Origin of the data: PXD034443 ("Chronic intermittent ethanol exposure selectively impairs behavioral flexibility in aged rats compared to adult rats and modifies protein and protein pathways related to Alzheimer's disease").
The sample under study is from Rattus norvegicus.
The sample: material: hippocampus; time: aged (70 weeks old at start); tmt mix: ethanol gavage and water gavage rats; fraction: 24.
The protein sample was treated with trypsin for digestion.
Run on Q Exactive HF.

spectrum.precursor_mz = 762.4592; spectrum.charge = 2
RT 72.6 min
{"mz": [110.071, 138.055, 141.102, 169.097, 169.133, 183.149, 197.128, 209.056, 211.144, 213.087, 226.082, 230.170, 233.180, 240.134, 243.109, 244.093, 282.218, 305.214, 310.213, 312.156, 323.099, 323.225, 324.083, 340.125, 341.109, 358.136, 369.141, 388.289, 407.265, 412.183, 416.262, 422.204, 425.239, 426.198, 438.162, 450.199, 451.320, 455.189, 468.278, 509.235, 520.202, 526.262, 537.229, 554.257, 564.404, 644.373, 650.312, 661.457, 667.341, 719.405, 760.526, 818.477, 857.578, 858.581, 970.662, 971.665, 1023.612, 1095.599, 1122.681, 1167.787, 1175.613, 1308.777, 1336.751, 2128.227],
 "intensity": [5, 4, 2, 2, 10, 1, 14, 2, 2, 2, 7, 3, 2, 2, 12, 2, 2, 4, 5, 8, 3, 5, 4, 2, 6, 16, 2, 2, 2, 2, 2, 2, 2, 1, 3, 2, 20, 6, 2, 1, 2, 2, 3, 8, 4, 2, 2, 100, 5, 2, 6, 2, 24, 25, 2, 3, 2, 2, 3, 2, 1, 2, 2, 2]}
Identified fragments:
451.320 y1+ +K(+304.21)
564.404 y2+ +L
661.457 y3+ +P
760.526 y4+ +V
857.578 y5+ +P
970.662 y6+ +I
243.109 b2+ +NQ
358.136 b3+ +D
455.189 b4+ +P
554.257 b5+ +V
667.341 b6+ +I
226.082 b2-NH3+
340.125 b3-H2O+
341.109 b3-NH3+
438.162 b4-NH3+
537.229 b5-NH3+
650.312 b6-NH3+
526.262 a5+
169.133 PV-CO internal
183.149 IP-CO internal
197.128 PV internal
211.144 IP internal
213.087 DP internal
244.093 QD internal
310.213 PVI internal
312.156 DPV internal
407.265 PVIP internal
425.239 DPVI internal
305.214 intact tag
858.581 y5+ isotope
First choice: NQDPVIPVPLK(+304.21)
Match confidence: confident, 99%
PTMs: a TMTpro tag on K11 | Monoisotopic mass: 1522.9044 Da | Error: -0.3 ppm | Explained intensity: 80% | Bonds covered: 9 of 10 | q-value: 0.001 | Protein match: Microtubule-associated protein 6 (Map6, Q63560) | Residues: 887-897 | Species: Rattus norvegicus | Measured neutral mass: 1522.904 Da | Residues whose order the peaks leave open: N1-Q2